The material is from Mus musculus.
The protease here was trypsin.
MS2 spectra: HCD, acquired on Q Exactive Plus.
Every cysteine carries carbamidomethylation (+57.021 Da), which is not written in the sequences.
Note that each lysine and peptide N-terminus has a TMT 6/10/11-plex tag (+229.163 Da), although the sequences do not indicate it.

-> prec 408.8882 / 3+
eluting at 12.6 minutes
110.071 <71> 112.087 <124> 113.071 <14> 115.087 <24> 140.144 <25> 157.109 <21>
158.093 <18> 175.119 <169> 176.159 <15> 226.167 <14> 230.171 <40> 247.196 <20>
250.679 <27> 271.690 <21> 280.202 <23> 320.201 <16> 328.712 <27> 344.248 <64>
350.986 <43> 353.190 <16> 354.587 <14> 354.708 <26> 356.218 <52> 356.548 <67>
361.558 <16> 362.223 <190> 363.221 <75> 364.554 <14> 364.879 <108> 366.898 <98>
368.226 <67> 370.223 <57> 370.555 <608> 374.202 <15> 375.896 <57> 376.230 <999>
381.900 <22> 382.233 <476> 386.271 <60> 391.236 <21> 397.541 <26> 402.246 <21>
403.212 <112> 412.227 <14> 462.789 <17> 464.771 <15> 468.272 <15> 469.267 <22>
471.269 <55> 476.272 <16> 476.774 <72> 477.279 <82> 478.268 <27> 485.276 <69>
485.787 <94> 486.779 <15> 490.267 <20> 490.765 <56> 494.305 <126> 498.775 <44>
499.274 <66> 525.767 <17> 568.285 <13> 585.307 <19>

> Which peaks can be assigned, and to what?
y1 (175.119); y3 (402.246); b1 (386.271); b2++ (271.690); b3++ (328.712); y1-H2O (157.109); y1-NH3 (158.093); y4-H3PO4 (471.269); y5-H3PO4 (585.307); b3-NH3++ (320.201); b4-H3PO4++ (363.221); precursor-H3PO4+++ (376.230); precursor-NH3+++ (403.212); imm R-NH3 (112.087); cleaved tag (230.171)

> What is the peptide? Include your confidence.
RRNS(ph)INR (prob. 95%)